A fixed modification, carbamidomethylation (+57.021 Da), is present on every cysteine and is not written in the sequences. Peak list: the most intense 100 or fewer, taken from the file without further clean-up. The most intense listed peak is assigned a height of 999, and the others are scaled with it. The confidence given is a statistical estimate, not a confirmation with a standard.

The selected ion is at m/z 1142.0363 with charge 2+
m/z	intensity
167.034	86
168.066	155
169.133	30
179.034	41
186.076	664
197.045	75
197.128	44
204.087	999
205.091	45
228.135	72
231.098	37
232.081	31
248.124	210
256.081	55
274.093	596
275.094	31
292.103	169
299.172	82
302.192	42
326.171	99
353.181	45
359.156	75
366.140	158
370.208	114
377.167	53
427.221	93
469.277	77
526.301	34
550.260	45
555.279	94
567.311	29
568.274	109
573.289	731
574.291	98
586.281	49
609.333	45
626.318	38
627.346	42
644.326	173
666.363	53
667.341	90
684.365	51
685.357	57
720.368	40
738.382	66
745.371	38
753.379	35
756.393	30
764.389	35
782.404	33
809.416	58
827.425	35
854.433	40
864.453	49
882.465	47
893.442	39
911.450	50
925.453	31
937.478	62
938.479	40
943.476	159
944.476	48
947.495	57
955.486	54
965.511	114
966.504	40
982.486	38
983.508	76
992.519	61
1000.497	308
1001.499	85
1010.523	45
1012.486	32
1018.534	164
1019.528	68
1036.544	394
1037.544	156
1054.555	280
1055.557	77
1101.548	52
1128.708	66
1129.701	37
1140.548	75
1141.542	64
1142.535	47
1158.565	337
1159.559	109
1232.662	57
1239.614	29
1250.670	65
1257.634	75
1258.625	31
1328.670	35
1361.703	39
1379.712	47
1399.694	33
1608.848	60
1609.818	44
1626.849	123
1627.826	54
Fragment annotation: 248.124 [y2 +TQ]; 377.167 [y3 +E]; 573.289 [y5 +PV]; 644.326 [y6 +A]; 745.371 [y7 +T]; 943.476 [y9 +PT]; 1000.497 [y10 +G]; 1101.548 [y11 +T]; 1158.565 [y12 +G]; 1257.634 [y13 +V]; 1328.670 [y14 +A]; 1399.694 [y15 +A]; 228.135 [b2 +VQ]; 299.172 [b3 +A]; 370.208 [b4 +A]; 469.277 [b5 +V]; 526.301 [b6 +G]; 627.346 [b7 +T]; 684.365 [b8 +G]; 882.465 [b10 +PT]; 983.508 [b11 +T]; 1054.555 [b12 +A]; 1250.670 [b14 +PV]; 1379.712 [b15 +E]; 231.098 [y2-NH3]; 359.156 [y3-H2O]; 555.279 [y5-H2O]; 626.318 [y6-H2O]; 925.453 [y9-H2O]; 982.486 [y10-H2O]; 1239.614 [y13-H2O]; 353.181 [b4-NH3]; 609.333 [b7-H2O]; 666.363 [b8-H2O]; 667.341 [b8-NH3]; 764.389 [b9-NH3]; 864.453 [b10-H2O]; 965.511 [b11-H2O]; 1036.544 [b12-H2O]; 1232.662 [b14-H2O]; 1361.703 [b15-H2O]; 168.066 [HexNAc-2H2O]; 186.076 [HexNAc-H2O]; 204.087 [HexNAc]; 274.093 [NeuAc-H2O]; 292.103 [NeuAc]; 366.140 [HexHexNAc]; 1626.849 [Y0]; 169.133 [internal PV-CO]; 197.128 [internal PV]; 326.171 [internal PVE]; 427.221 [internal PVET]; 567.311 [internal PTTAPV]; 205.091 [HexNAc iso1]; 275.094 [NeuAc-H2O iso1]; 574.291 [y5 iso1]; 944.476 [y9 iso1]; 1001.499 [y10 iso1]; 1037.544 [b12-H2O iso1]; 1055.557 [b12 iso1]; 1159.559 [y12 iso1]
Top hit: VQAAVGTGPTTAPVETQ with O-linked sugar of composition HexNAc1Hex1NeuAc1 (+656.228 Da) (unlocalised)
ID confidence: fairly high
Neutral mass: 2282.058 Da

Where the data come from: This sample is of Ursus arctos arctos origin. EDTA plasma denatured with deoxycholate, reduced, alkylated, 50K MWCO filtration, permeate trypsin digested, StageTip desalted; nanoLC (C18, 60 min gradient) Q Exactive HF, data-dependent top-20 HCD, positive mode. Sample conditions: material: blood plasma (EDTA); extract: 50K MWCO filter permeate. Digestion protease: trypsin. Instrument: Q Exactive HF (fragmentation by HCD).